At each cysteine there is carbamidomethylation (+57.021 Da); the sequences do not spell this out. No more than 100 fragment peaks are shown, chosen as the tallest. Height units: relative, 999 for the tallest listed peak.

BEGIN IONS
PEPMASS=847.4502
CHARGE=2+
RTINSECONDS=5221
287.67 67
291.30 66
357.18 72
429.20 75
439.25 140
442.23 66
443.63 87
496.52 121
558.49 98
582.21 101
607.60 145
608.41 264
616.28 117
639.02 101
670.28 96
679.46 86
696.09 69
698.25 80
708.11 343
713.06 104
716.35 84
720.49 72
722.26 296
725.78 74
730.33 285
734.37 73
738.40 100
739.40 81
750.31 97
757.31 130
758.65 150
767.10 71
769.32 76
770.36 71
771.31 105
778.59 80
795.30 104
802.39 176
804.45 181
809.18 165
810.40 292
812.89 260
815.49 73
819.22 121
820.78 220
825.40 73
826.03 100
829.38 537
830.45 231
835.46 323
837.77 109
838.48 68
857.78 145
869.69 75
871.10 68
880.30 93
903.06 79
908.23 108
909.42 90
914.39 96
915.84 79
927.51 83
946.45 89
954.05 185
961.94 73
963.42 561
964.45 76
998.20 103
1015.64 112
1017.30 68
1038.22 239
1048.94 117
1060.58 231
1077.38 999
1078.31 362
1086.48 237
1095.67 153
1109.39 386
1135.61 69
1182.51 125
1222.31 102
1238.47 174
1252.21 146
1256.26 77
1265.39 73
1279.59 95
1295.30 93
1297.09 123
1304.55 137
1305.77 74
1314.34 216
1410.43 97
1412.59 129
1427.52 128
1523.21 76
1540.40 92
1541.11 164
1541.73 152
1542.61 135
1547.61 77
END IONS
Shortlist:
#1 SGAAQGLAEVMAGLGVEK[+6.0201], probability 99%
Chemical formula: C65[13C]6H122N20O25S; Protein: Stalled ribosome sensor GCN1 (Gcn1, E9PVA8); Measured neutral mass: 1692.886 Da; Order not fixed by the main ion series: S1-Q5, G6-L7, A8-V10, G13-V16
Peak assignments:
1109.39,y11
810.40,y8
608.41,y6
1086.48,b12
1238.47,b14-H2O
1541.73,b17
1542.61,b17 13C
1412.59,b16
1015.64,b11
1279.59,y13
679.46,y7
838.48,prec-H2O++

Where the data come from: The sample analysed here came from Mus musculus. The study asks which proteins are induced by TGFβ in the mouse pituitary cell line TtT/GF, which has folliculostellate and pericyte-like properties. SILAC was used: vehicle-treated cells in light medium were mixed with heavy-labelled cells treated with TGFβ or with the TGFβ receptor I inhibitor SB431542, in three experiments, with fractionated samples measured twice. Sample details: strain: TtT/GF; material: cultured cells; silac mix: vehicle (light) and TGFβ (heavy); fraction: fraction 4. Proteins were digested with trypsin. The spectra were recorded on LTQ Orbitrap. Fragment masses are of low resolution, good to about 0.5 m/z.